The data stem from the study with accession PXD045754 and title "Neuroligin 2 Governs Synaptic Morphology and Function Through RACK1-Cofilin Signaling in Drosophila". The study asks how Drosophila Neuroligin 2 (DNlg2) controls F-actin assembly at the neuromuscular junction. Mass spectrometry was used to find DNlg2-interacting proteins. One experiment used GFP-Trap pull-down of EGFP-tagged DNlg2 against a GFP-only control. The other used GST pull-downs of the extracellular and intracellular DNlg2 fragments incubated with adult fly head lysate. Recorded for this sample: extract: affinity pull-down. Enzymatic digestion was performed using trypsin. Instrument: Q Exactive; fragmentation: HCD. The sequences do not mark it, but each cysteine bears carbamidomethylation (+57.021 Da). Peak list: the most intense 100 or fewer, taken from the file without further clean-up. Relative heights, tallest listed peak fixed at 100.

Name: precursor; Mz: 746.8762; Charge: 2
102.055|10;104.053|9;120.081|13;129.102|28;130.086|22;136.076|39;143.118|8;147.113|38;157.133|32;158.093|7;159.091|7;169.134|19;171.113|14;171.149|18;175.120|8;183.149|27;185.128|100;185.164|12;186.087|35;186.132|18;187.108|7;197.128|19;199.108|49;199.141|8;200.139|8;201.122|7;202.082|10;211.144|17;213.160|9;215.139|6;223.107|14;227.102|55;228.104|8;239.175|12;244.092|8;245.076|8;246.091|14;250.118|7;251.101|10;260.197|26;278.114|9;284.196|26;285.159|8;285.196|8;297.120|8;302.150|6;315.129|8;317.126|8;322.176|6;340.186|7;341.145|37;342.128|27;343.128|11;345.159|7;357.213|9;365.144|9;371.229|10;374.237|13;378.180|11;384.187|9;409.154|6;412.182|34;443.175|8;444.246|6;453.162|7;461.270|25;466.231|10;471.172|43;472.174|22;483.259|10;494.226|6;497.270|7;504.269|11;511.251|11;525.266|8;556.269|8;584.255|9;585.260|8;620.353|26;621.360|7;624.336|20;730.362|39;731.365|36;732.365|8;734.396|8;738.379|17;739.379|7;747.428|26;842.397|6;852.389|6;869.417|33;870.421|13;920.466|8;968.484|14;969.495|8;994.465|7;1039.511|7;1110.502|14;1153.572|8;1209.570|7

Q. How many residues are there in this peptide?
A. Peptide length = 13 residues.

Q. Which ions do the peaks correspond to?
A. 102.06 = imm(E), 104.05 = imm(M), 129.10 = y1-H2O, 130.09 = y1-NH3, 136.08 = imm(Y), 147.11 = y1, 183.15 = a2, 211.14 = b2, 260.20 = y2, 297.12 = int ENA-H2O, 302.15 = int AVM, 315.13 = int ENA, 322.18 = b3-H2O, 340.19 = b3, 341.15 = int PEN, 345.16 = int VMN, 357.21 = y3-NH3, 365.14 = int NYS, 374.24 = y3, 409.15 = int MNY, 412.18 = int PENA, 444.25 = y4-NH3, 461.27 = y4, 497.27 = a5, 511.25 = int PENAV, 525.27 = b5, 624.34 = b6, 738.38 = y6, 739.38 = y6 iso1, 852.39 = b8-NH3, 869.42 = b8, 870.42 = b8 iso1, 968.48 = y8, 969.50 = y8 iso1, 1039.51 = y9, 1153.57 = y10

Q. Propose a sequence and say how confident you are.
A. LPENAVMNYSNLK
Certainty: secure, 99%

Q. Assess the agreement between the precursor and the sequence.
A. Against the calculated m/z of 746.8769, the error is -0.9 ppm.

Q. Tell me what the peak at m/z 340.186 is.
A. The m/z 340.186 peak is b3, meaning the first 3 residues (LPE), charge 1+.